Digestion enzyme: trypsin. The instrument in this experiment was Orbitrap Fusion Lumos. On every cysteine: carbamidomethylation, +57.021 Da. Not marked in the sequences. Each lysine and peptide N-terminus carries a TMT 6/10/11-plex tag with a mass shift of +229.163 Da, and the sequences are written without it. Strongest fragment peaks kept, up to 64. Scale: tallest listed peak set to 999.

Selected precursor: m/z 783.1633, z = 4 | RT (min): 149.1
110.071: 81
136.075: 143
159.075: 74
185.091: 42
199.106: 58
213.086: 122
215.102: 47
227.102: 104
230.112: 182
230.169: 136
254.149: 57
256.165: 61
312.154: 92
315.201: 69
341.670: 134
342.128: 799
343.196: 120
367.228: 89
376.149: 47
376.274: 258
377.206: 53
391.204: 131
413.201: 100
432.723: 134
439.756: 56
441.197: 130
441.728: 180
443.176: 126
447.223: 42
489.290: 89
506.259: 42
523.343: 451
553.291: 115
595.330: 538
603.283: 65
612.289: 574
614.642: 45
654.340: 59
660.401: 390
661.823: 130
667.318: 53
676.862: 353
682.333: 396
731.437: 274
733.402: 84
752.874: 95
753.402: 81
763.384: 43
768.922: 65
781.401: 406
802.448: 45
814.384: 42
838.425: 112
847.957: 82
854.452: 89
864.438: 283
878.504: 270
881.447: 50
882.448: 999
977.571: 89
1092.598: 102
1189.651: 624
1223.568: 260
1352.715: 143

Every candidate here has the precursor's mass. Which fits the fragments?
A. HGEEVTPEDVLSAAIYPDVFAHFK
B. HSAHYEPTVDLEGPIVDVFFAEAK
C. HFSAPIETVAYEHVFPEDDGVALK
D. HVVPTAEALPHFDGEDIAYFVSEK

Answer: A (HGEEVTPEDVLSAAIYPDVFAHFK). The matched b and y ions number 27 for A, 2 for B, 2 for C and 2 for D.

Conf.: 0.99
Explained peaks: 110.071: immonium H | 136.075: immonium Y | 159.075: internal SA | 185.091: internal PD-CO | 199.106: internal TP | 213.086: internal PD | 215.102: internal DV | 227.102: internal PE | 230.112: internal SAA | 230.169: intact tag | 256.165: internal AAI | 312.154: internal PDV | 341.670: b4^2 | 342.128: internal PED | 343.196: internal LSAA | 367.228: b1 | 376.149: internal YPD | 376.274: y1 | 391.204: b5^2 | 432.723: b6-H2O^2 | 439.756: y5^2 | 441.197: internal PEDV | 441.728: b6^2 | 443.176: internal TPED | 489.290: y6^2 | 523.343: y2 | 553.291: b3 | 595.330: y8^2 | 603.283: b9-H2O^2 | 612.289: b9^2 | 654.340: a4 | 660.401: y3 | 661.823: b10^2 | 667.318: internal PDVFAH | 676.862: y9^2 | 682.333: b4 | 731.437: y4 | 733.402: y10^2 | 752.874: b12-H2O^2 | 753.402: a5 | 763.384: b5-H2O | 768.922: y11^2 | 781.401: b5 | 847.957: y13^2 | 854.452: a6 | 864.438: b6-H2O | 878.504: y5 | 882.448: b6 | 977.571: y6 | 1092.598: y7 | 1189.651: y8 | 1223.568: b9 | 1352.715: y9